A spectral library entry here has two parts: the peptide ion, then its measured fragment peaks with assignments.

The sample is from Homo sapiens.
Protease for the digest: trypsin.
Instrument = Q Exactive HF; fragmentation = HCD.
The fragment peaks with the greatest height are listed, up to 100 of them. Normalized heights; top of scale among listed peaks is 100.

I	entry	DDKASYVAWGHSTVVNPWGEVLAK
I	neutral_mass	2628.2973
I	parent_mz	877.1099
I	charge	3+
# Peak m/z;norm. int.;assignment
850.519;100;
1200.645;97;
129.103;94;y1-H2O+
1199.643;89;
242.150;74;
640.380;62;
899.502;58;y8+
213.160;57;
120.081;39;
979.557;35;
329.193;33;
430.193;33;b4+
1299.716;33;
136.076;33;immonium Y
1298.713;32;
1013.545;32;y9+
216.465;31;
110.072;31;immonium H
1112.614;30;y10+
1399.753;27;y13+
1100.561;27;y20++
147.113;26;y1+
185.165;25;
1142.615;24;
454.301;24;
232.141;23;
1511.703;23;
357.176;21;
1136.080;20;y21++
218.150;19;y2+
1012.458;19;
866.415;19;b16++ M+1
175.119;19;
201.123;18;y2-NH3+
130.086;18;y1-NH3+
442.278;18;
935.500;17;
1265.630;17;
412.184;17;b4-H2O+
1014.536;17;
355.234;17;
159.092;17;immonium W
1114.599;17;
1178.607;17;
216.439;16;
700.817;16;b13-H2O++
934.499;16;
571.320;16;
792.408;15;
326.243;15;
865.911;15;b16++
616.368;15;y6+
341.148;15;b3-H2O+
267.116;15;
101.072;14;
1057.552;14;
871.436;14;precursor-NH3+++
450.252;14;y8++
553.369;14;
890.463;14;y16++
200.140;14;y2-H2O+
759.371;14;
331.234;13;y3+
751.359;13;
1427.762;13;
771.429;13;
1312.719;13;y12+
226.119;13;
1120.569;13;
440.286;12;
1052.542;12;
658.352;12;
341.218;12;
802.438;12;y7+
926.472;12;
508.093;12;
1398.746;12;
359.158;11;b3+
228.134;11;
799.435;11;
470.204;11;internal PWGE
430.300;11;y4+
227.177;11;
131.118;11;
244.091;10;
1177.594;10;
214.160;10;
1211.677;10;y11+
1397.749;10;
797.422;10;y15++
199.182;10;
1091.561;10;y20-H2O++
1245.656;10;
173.129;10;
225.123;10;
808.895;9;b15++
902.498;9;
130.065;9;
801.371;9;
750.349;9;b14-H2O++
Conf.: 0.99

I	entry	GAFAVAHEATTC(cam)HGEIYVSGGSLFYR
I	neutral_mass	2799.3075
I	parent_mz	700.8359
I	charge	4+
# Peak m/z;norm. int.;assignment
826.880;100;b16++
886.443;92;y8+
136.076;85;immonium Y
770.336;83;b15++
120.081;69;immonium F
908.411;59;b17++
799.410;57;y7+
485.252;56;y3+
110.072;41;immonium H
742.389;27;y6+
191.118;27;internal AF-CO
129.103;26;
175.119;24;y1+
598.340;23;y4+
771.351;21;
147.113;19;
812.885;18;
727.439;18;
662.326;18;
200.140;17;
228.135;17;
894.412;17;
868.431;17;y8-H2O+
685.370;17;y5+
688.402;16;
957.946;15;b18++
219.114;14;internal AF
338.183;14;y2+
744.941;14;
214.119;14;
756.345;14;
945.546;13;
252.109;12;
145.061;12;internal SG
1182.617;12;
781.394;12;y7-H2O+
694.687;12;
591.809;12;
695.403;11;
706.315;11;b14++ M+1
663.007;11;
347.172;11;b4+
276.134;11;b3+
202.082;11;internal SGG
739.412;10;
810.453;10;
1175.616;10;
251.114;10;
861.464;10;
852.007;10;
173.129;9;internal SL-CO
1046.586;9;
201.123;9;internal SL
925.443;9;
985.530;9;
235.144;9;internal YV-CO
235.084;9;
101.072;9;a2+
695.031;8;
130.087;8;
751.940;8;
718.433;8;
705.817;8;b14++
665.346;8;
925.926;8;
579.314;8;
357.180;7;
1205.712;7;
272.172;7;
916.971;7;
677.817;7;
1219.690;7;
263.142;7;internal YV
117.067;7;internal SG-CO
369.227;7;
218.151;6;
781.648;6;
771.470;6;
394.198;6;
677.313;6;
143.119;6;
414.275;6;
489.275;6;
762.861;6;
169.098;6;
783.391;6;
490.784;6;
391.205;6;y7-H2O++
299.173;6;
1375.813;6;
303.079;6;
692.356;5;
836.419;5;
651.335;5;
1002.568;5;
183.114;5;internal SL-H2O
187.145;5;
288.136;5;
468.231;5;
991.500;5;
Conf.: 0.99

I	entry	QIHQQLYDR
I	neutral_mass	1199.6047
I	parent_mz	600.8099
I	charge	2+
# Peak m/z;norm. int.;assignment
302.135;100;
389.167;43;
315.167;27;
129.103;26;
175.119;19;y1+
169.098;19;
480.238;12;y7++
592.299;12;precursor-NH3++
959.469;12;y7+
110.072;12;immonium H
256.130;11;
822.413;11;y6+
217.681;11;
371.156;10;
136.076;10;immonium Y
185.092;9;
972.500;9;
591.807;9;precursor-H2O++
213.160;9;
583.373;9;
196.144;8;
147.077;7;
300.193;6;
885.476;6;
214.156;6;a2+
694.361;6;
285.157;5;
362.186;4;b3-NH3+
472.327;4;
147.114;4;
243.134;4;
185.165;4;
224.141;4;b2-H2O+
238.119;4;
228.172;4;
141.103;4;
197.130;4;
205.083;4;
584.354;4;
834.409;3;
342.217;3;
583.785;3;
379.209;3;b3+
805.403;3;
374.240;3;
302.095;3;
566.300;3;y4+
229.129;3;
330.169;3;
218.115;3;
735.338;3;
428.253;3;
583.272;2;
361.199;2;b3-H2O+
157.097;2;
315.203;2;
303.103;2;
173.093;2;
228.136;2;
782.914;2;
490.245;2;b4-NH3+
201.125;2;
734.343;2;
167.083;2;
551.307;2;
356.221;2;
334.187;2;
237.134;2;
929.481;2;
130.087;2;
547.221;2;
453.209;2;y3+
158.092;2;y1-NH3+
272.173;2;
286.178;2;
438.237;2;
187.072;2;
302.103;2;
204.136;2;
436.192;2;
677.327;2;y5-NH3+
244.126;1;
443.237;1;
165.974;1;
785.359;1;
129.066;1;
102.055;1;
107.321;1;
281.535;1;
279.468;1;
Conf.: 0.99